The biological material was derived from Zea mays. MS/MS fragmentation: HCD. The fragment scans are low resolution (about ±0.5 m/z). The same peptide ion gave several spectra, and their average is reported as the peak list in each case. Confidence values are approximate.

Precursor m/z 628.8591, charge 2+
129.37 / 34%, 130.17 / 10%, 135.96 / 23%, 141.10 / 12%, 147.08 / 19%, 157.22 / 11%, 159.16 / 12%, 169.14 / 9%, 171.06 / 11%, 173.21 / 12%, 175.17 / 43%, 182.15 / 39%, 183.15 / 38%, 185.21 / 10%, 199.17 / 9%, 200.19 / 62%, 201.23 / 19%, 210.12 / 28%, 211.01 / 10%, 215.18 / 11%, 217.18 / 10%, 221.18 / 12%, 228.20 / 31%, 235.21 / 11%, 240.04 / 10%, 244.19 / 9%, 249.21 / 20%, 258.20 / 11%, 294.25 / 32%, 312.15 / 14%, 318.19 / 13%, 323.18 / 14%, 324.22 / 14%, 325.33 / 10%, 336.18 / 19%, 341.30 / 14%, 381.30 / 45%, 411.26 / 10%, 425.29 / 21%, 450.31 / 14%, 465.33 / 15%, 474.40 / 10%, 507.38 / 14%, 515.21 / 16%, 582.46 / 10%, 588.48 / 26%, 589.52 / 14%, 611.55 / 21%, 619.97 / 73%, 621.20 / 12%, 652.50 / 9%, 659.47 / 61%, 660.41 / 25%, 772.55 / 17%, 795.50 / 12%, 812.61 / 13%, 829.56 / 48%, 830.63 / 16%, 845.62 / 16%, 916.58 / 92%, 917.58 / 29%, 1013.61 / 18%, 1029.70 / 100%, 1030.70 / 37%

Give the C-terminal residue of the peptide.
R (arginine).

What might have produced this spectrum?
QVLSGIAYLHR, 99%

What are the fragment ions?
{"y1": 175.17, "y2": 312.15, "y3": 425.29, "y4": 588.48, "y5": 659.47, "y6": 772.55, "y7": 829.56, "y8": 916.58, "y9": 1029.70, "b2": 228.20, "b3": 341.30, "y1-H2O": 157.22, "y2-H2O": 294.25, "b2-H2O": 210.12, "b4-NH3": 411.26, "b7-NH3": 652.50, "a2": 200.19, "prec-H2O²⁺": 619.97, "y5 isotope": 660.41, "y7 isotope": 830.63, "y8 isotope": 917.58, "y9 isotope": 1030.70}

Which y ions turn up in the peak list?
y1, y2, y3, y4, y5, y6, y7, y8 and y9.

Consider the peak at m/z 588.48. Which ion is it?
Identity of m/z 588.48: y4 - the last 4 residues (YLHR), charge 1+.

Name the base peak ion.
The peak at m/z 1029.70 comes from y9, that is, the last 9 residues (LSGIAYLHR), charge 1+.

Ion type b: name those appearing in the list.
b2 and b3.